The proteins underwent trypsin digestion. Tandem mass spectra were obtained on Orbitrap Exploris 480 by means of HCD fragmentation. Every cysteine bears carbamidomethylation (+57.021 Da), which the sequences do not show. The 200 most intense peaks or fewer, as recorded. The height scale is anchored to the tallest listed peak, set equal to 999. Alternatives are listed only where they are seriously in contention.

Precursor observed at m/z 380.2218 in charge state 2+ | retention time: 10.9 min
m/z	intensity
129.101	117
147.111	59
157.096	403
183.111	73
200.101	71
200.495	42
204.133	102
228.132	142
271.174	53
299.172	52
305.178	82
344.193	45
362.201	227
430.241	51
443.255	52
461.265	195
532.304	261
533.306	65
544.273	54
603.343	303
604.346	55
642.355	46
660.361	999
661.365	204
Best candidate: VGAAVGTGK, 99%
Modifications: none
Theoretical neutral mass: 758.4287 Da
Intensity explained: 94%
Backbone bonds with an ion: 8 of 8
Order taken from the database: none
Interpreted peaks: 129.101 a2; 147.111 y1; 157.096 b2; 200.101 int. GAA; 204.133 y2; 228.132 b3; 271.174 a4; 299.172 b4; 305.178 y3; 344.193 y4-H2O; 362.201 y4; 443.255 y5-H2O; 461.265 y5; 532.304 y6; 533.306 y6 M+1; 603.343 y7; 604.346 y7 M+1; 642.355 y8-H2O; 660.361 y8; 661.365 y8 M+1